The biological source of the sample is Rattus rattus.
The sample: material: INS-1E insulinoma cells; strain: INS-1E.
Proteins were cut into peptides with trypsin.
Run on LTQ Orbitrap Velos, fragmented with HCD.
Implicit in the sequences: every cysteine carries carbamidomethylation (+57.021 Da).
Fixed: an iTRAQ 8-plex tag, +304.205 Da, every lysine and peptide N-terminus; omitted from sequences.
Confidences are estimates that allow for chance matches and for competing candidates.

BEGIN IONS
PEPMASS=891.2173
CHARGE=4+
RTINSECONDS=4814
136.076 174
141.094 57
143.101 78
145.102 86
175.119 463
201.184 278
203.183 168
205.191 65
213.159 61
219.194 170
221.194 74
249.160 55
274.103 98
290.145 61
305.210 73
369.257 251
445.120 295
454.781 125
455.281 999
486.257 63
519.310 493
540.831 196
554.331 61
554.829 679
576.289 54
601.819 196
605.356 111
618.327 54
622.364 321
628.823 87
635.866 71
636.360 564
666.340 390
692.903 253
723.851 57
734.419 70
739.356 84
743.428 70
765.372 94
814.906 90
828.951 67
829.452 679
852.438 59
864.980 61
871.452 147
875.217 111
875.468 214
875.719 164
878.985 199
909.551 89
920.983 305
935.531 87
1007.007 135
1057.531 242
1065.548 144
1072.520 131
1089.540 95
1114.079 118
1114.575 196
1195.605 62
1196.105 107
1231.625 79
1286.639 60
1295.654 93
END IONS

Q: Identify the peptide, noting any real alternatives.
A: KGDQAYLTGDVLVM[+15.9949]DELGYLYFRDR
How sure: 99%
Lower-ranked matches: n/a

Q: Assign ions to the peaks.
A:
Y immonium: 136.08
y1: 175.12
int VL: 213.16
int TGD: 274.10
y2: 290.15
intact tag: 305.21
b1 2+: 369.26
b3 2+: 455.28
b4 2+: 519.31
b5 2+: 554.83
y4-NH3: 576.29
y9 2+: 601.82
b6 2+: 636.36
y10 2+: 666.34
b7 2+: 692.90
y11 2+: 723.85
b8-H2O 2+: 734.42
y5-NH3: 739.36
b8 2+: 743.43
b10 2+: 829.45
y6-NH3: 852.44
p-CH4SO 4+: 875.22
p-CH4SO 4+ isotope: 875.47
p-CH4SO 4+ 2nd isotope: 875.72
b11 2+: 878.99
b3: 909.55
b12 2+: 935.53
y8-NH3: 1072.52
y8: 1089.54

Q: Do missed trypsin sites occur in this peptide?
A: 2 left uncut: after K1 and R23.

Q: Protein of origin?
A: Arachidonate--CoA ligase (Slc27a4, A6JTS4, Rattus norvegicus), residues 480 to 504.

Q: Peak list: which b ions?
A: b1, b3, b4, b5, b6, b7, b8, b10, b11 and b12.